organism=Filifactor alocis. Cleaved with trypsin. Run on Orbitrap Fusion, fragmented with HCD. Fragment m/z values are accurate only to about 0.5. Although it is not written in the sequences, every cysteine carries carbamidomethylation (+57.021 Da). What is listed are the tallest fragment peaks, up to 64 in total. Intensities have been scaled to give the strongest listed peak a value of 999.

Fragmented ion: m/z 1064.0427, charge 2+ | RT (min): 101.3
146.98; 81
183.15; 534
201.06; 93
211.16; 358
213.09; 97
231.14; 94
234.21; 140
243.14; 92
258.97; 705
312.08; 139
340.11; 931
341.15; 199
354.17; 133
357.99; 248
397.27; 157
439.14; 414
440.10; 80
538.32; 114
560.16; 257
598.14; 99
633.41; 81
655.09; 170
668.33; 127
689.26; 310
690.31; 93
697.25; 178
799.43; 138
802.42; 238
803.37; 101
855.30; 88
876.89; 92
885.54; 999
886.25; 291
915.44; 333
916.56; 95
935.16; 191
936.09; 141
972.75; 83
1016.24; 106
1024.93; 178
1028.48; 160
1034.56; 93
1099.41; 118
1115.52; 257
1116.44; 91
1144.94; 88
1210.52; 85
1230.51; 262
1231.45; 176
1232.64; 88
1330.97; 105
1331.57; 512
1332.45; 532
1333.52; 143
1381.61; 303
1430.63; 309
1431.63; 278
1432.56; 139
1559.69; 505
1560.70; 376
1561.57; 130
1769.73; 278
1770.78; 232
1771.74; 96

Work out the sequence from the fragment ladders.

Neutral precursor mass: 2126.071 Da, from m/z 1064.0427 at charge 2+.

Start at 19.018 (water plus a proton) and follow the y series from the C-terminus:
y1 146.98: +127.96 = K/Q
y2 234.21: +87.23 = S
y3 397.27: +163.06 = Y
y4 560.16: +162.89 = Y
y5 689.26: +129.10 = E
y6 802.42: +113.16 = L/I
y7 915.44: +113.02 = L/I
y8 1028.48: +113.04 = L/I
y9 1115.52: +87.04 = S
y10 1230.51: +114.99 = D
y11 1331.57: +101.06 = T
y12 1430.63: +99.06 = V
y13 1559.69: +129.06 = E
y15 1769.73: +210.04 = a gap that may be L/I + P (this step gives no order)
Delta (MH+ - last y): 357.35 = an open gap

Reading the b ions from the N-terminus, with a proton (1.007) as the start:
b2 258.97: +257.96 = a gap consistent with E + E
b3 357.99: +99.02 = V
b 697.25: +339.26 = an open gap
b 1099.41: +402.16 = an open gap

Combined: <gap 257.96>V<gap 210.04>EVTDSLLLEYYS(K/Q). These steps give only the mass of each gap. L stands for leucine or isoleucine, which have the same mass.

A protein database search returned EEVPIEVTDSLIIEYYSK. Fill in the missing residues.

257.96: EE, 258.085 by calculation
210.04: PI, 210.137 by calculation
Peptide mass: 2126.067 Da (calculated).

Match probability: 0.99
Interpreted peaks: 885.54 -> y15++, 340.11 -> b3-H2O, 258.97 -> b2, 1332.45 -> y11 13C, 1331.57 -> y11, 1559.69 -> y13, 1560.70 -> y13 13C, 915.44 -> y7, 689.26 -> y5, 1430.63 -> y12, 1431.63 -> y12 13C, 1769.73 -> y15, 1230.51 -> y10, 1115.52 -> y9, 560.16 -> y4, 357.99 -> b3, 802.42 -> y6, 1770.78 -> y15 13C, 935.16 -> y16++, 697.25 -> b6, 1231.45 -> y10 13C, 1028.48 -> y8, 397.27 -> y3, 234.21 -> y2, 1099.41 -> b10, 803.37 -> y6 13C, 916.56 -> y7 13C, 231.14 -> a2, 690.31 -> y5 13C, 1116.44 -> y9 13C, 146.98 -> y1